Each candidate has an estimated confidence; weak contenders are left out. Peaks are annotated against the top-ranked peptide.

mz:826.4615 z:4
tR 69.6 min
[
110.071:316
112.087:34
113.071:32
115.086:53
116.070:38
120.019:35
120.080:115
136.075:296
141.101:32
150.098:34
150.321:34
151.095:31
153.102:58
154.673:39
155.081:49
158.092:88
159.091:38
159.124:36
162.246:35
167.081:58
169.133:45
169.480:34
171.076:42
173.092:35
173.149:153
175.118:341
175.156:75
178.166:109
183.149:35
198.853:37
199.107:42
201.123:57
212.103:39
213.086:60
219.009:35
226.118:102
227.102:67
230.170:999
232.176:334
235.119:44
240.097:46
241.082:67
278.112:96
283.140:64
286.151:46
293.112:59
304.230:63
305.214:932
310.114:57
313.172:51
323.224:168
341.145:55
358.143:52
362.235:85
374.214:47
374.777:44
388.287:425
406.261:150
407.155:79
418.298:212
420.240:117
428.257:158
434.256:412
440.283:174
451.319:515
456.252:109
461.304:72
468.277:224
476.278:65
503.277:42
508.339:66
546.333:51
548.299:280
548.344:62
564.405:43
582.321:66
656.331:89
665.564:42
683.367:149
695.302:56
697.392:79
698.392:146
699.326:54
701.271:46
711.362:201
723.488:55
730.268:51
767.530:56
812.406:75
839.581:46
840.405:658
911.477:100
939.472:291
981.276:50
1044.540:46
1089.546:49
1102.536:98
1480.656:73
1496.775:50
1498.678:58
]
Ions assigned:
| m/z | ion |
|---|---|
| 305.214 | cleaved tag |
| 840.405 | b4+ |
| 451.319 | y1+ |
| 434.256 | b1+ |
| 136.075 | Y immonium |
| 939.472 | b5+ |
| 548.299 | b2+ |
| 711.362 | b3+ |
| 406.261 | a1+ |
| 683.367 | a3+ |
| 911.477 | a5+ |
| 1102.536 | b6+ |
| 407.155 | internal-NYE |
| 812.406 | a4+ |
| 1089.546 | b12++ |
Top hit: (tmtpro)-ENYEVYK(tmtpro)QEQEEELK(tmtpro)K(tmtpro) (98%)
PTMs: a TMTpro tag on the N-terminus, a TMTpro tag on K7, a TMTpro tag on K15 and a TMTpro tag on K16 | Mass error: -0.6 ppm | Explained intensity: 36% | Protein match: DnaJ homolog subfamily C member 25 (Dnajc25, A2ALW5) | Position in protein: 314-329 | Measured neutral mass: 3301.817 Da | Stretches of unproven order: K7-E12, E13-K15

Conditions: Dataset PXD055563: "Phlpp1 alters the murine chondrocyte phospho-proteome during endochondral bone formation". Biological source: Mus musculus. Sample details: material: chondrocytes; extract: total protein (unenriched); fraction: 09. Enzyme: trypsin. Spectra from Orbitrap Fusion Lumos.